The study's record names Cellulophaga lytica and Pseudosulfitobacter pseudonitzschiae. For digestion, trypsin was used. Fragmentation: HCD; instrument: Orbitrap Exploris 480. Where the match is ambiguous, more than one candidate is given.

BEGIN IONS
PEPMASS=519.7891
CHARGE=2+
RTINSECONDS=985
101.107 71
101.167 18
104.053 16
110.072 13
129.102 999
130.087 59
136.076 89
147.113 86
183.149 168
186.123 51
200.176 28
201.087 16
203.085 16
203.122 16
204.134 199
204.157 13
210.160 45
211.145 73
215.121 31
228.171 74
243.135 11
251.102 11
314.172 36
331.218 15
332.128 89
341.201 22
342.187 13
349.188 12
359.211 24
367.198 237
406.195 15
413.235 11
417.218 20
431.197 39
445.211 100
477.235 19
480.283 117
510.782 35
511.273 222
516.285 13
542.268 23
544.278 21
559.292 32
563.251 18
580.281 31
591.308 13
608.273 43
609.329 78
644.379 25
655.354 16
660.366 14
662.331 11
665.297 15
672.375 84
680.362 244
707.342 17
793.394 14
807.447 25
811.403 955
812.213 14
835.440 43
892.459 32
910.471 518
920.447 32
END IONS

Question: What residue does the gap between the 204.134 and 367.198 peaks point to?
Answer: Spacing 163.064 -> tyrosine (Y), residue mass 163.063.

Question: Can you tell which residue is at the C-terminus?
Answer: K (lysine).

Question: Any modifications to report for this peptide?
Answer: No.

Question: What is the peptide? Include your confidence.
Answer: KVMAELYGK (confident)

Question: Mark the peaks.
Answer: 129.10 y_1-H2O; 811.40 y_7; 910.47 y_8; 680.36 y_6; 367.20 y_3; 511.27 p-NH3++; 204.13 y_2; 480.28 y_4; 445.21 int. MAEL; 136.08 Imm-Y; 332.13 int. MAE; 147.11 y_1; 672.38 b_6; 609.33 y_5; 228.17 b_2; 211.15 b_2-NH3; 101.11 a_1; 130.09 y_1-NH3; 186.12 y_2-H2O; 210.16 b_2-H2O; 835.44 b_7; 431.20 int. VMAE; 314.17 int. AEL; 510.78 p-H2O++; 892.46 b_8; 559.29 b_5; 200.18 a_2; 644.38 a_6; 807.45 a_7; 359.21 b_3; 542.27 b_5-NH3; 341.20 b_3-H2O; 477.24 int. AELY; 104.05 Imm-M; 203.09 int. MA; 201.09 int. AE; 655.35 b_6-NH3; 331.22 a_3; 406.20 int. ELY; 793.39 y_7-H2O; 591.31 y_5-H2O; 342.19 b_3-NH3; 349.19 y_3-H2O; 243.14 int. EL

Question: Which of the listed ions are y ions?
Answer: y1, y2, y3, y4, y5, y6, y7 and y8.

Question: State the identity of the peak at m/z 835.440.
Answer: The ion b_7 gives the peak at m/z 835.440; it corresponds to the first 7 residues (KVMAELY), charge 1+.